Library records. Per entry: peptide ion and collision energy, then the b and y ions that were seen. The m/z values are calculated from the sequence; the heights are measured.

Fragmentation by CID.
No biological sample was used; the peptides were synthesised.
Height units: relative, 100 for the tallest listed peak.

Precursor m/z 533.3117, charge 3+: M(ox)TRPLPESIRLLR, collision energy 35
175.119 10 y1
201.147 1 y3(2+)
203.099 1 b3(2+)
249.090 2 b2
251.626 1 b4(2+)
288.203 4 y2
308.168 1 b5(2+)
335.740 2 y5(2+)
356.694 2 b6(2+)
379.256 100 y6(2+)
401.287 7 y3
405.191 5 b3
421.215 3 b7(2+)
443.777 1 y7(2+)
464.731 2 b8(2+)
492.303 17 y8(2+)
502.244 4 b4
548.846 3 y9(2+)
557.388 2 y4
597.372 64 y10(2+)
599.324 5 b10(2+)
615.328 17 b5
655.866 7 b11(2+)
670.472 2 y5
675.422 2 y11(2+)
712.381 36 b6
712.408 36 b12(2+)
757.504 1 y6
841.424 33 b7
886.547 1 y7
928.456 2 b8
983.600 1 y8
1041.540 1 b9

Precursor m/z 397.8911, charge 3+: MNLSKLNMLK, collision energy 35
147.113 2 y1
196.122 1 y3(2+)
246.091 18 b2
253.144 1 y4(2+)
260.197 1 y2
287.655 1 b5(2+)
309.686 2 y5(2+)
344.197 1 b6(2+)
359.175 8 b3
373.733 10 y6(2+)
391.237 5 y3
401.218 1 b7(2+)
417.249 37 y7(2+)
446.207 2 b4
466.738 23 b8(2+)
473.791 73 y8(2+)
505.280 4 y4
523.280 25 b9(2+)
530.813 100 y9(2+)
574.302 1 b5
618.364 3 y5
687.386 1 b6
746.459 1 y6
801.429 1 b7
833.491 2 y7
932.469 1 b8
946.575 1 y8

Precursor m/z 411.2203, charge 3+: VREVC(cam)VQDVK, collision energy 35
147.113 17 y1
181.108 2 y3(2+)
242.648 4 b4(2+)
245.137 15 y4(2+)
246.181 39 y2
256.177 9 b2
322.663 89 b5(2+)
361.208 49 y3
372.197 62 b6(2+)
385.219 23 b3
424.221 5 y7(2+)
436.226 18 b7(2+)
484.288 32 b4
489.267 96 y4
493.740 67 b8(2+)
543.274 20 b9(2+)
566.793 33 y9(2+)
588.335 100 y5
644.318 48 b5
743.387 11 b6
748.366 16 y6
986.472 3 b8

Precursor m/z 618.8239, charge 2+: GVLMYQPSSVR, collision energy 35
175.119 1 y1
270.181 19 b3
273.156 1 y5(2+)
274.187 2 y2
361.219 6 y3
401.222 14 b4
418.717 1 y7(2+)
448.251 3 y4
484.237 7 y8(2+)
540.779 56 y9(2+)
545.304 100 y5
564.285 36 b5
590.313 1 y10(2+)
673.363 50 y6
692.344 58 b6
789.396 2 b7
836.426 78 y7
876.428 6 b8
963.460 4 b9
967.467 28 y8
1062.529 5 b10
1080.551 4 y9

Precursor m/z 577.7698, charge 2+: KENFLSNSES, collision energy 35
235.092 3 y2
258.145 2 b2
322.124 3 y3
360.190 3 b6(2+)
372.188 3 b3
417.211 2 b7(2+)
436.167 5 y4
460.727 11 b8(2+)
519.256 13 b4
523.199 16 y5
525.249 100 b9(2+)
632.340 25 b5
636.284 6 y6
719.372 10 b6
783.352 4 y7
833.415 7 b7
897.395 5 y8
920.447 13 b8
1026.438 10 y9
1049.490 8 b9